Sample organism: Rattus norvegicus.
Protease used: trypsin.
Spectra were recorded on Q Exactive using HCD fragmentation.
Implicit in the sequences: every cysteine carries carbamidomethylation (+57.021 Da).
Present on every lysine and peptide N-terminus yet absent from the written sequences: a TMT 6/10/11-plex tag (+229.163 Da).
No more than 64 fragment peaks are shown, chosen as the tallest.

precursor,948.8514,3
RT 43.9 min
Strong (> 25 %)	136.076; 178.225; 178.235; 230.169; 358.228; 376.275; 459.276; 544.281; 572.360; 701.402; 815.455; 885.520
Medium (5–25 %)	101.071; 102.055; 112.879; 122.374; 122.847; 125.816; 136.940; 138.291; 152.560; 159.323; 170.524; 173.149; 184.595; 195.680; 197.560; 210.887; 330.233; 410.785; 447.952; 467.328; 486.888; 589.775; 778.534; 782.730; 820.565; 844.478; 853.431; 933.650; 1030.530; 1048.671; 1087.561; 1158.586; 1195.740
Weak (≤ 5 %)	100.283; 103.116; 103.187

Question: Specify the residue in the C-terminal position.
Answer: K (lysine).

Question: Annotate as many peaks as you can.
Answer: 376.28 y1 +K, 820.57 y3 +SK, 410.79 y3^2+, 933.65 y4 +I, 467.33 y4^2+, 1048.67 y5 +D, 1195.74 y6 +F, 358.23 b1 +Q, 459.28 b2 +T, 572.36 b3 +I, 701.40 b4 +E, 1030.53 b7 +NSQ, 1087.56 b8 +G, 1158.59 b9 +A, 330.23 a1, 101.07 immonium Q, 102.06 immonium E, 136.08 immonium Y, 230.17 cleaved tag

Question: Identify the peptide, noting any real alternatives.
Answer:
  QTIENSQGAYQEAFDISKK [confident, 99%]

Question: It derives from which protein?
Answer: 14-3-3 protein theta (Ywhaq, P68255), residues 140 to 158.